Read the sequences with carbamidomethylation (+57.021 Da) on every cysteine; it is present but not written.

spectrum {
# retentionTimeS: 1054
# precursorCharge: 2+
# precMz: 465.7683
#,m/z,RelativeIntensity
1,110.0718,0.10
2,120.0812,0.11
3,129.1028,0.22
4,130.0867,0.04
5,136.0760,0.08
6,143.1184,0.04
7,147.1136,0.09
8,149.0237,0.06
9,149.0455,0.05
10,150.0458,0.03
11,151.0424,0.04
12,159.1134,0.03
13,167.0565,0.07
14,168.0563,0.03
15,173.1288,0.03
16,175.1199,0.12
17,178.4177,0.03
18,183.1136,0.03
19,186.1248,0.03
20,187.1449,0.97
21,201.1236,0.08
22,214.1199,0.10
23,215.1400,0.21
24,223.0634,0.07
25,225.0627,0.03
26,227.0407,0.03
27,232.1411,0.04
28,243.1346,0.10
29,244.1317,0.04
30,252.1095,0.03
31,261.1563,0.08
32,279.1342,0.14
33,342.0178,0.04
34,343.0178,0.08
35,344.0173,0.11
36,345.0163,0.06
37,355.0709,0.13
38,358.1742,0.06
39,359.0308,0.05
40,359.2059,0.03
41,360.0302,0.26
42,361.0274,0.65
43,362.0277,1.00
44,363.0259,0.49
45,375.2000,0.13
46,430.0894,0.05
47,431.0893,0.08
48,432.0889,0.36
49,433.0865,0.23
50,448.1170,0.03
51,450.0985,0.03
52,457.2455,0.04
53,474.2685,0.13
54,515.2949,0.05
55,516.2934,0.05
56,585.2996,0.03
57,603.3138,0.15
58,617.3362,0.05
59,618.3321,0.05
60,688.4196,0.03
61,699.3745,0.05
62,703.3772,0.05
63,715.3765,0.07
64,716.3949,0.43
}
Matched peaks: 147.1136: y1 +K; 261.1563: y2 +N; 375.2000: y3 +N; 474.2685: y4 +V; 603.3138: y5 +E; 716.3949: y6 +I; 215.1400: b2 +TI; 129.1028: y1-H2O; 130.0867: y1-NH3; 244.1317: y2-NH3; 358.1742: y3-NH3; 585.2996: y5-H2O; 699.3745: y6-NH3; 187.1449: a2
Likeliest peptide: TIIEVNNK
How sure: high
Molecular formula: C40H71N11O14 | Precursor error: +4.1 ppm | Intensity explained: 32% | Backbone bonds with an ion: 6 of 7 | Observed mass: 929.522 Da | Residues whose order the peaks leave open: T1-I2

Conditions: For digestion, trypsin was used. Fragmentation was carried out by HCD, with Orbitrap Fusion Lumos as the instrument.